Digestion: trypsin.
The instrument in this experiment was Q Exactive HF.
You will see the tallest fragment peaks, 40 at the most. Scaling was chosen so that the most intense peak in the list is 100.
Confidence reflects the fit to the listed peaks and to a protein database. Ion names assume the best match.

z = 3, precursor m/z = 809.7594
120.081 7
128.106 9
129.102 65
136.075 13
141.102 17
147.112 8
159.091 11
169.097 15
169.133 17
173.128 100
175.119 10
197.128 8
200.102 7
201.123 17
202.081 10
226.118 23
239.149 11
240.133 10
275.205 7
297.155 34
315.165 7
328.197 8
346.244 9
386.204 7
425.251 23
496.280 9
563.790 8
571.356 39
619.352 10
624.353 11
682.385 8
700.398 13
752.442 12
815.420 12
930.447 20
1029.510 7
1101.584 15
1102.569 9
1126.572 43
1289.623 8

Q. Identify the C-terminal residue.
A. K (lysine).

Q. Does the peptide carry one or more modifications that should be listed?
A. The answer is no.

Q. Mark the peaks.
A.
147.112  y1 +K
275.205  y2 +K
346.244  y3 +A
571.356  y5 +PQ
700.398  y6 +E
815.420  y7 +D
930.447  y8 +D
1029.510  y9 +V
1126.572  y10 +P
563.790  y10^2
1289.623  y11 +Y
201.123  b2 +TV
129.102  y1-H2O
682.385  y6-H2O
173.128  a2
141.102  int. PA-CO
169.097  int. PA
169.133  int. VP-CO
197.128  int. VP
200.102  int. AQ
226.118  int. PQ
297.155  int. PAQ
328.197  int. AQK
425.251  int. PAQK
136.075  Imm-Y
159.091  Imm-W

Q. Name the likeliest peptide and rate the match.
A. TVPAQKAQKWYPVDDEPQAKK
Estimated confidence: 0.99

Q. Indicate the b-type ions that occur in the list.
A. b2.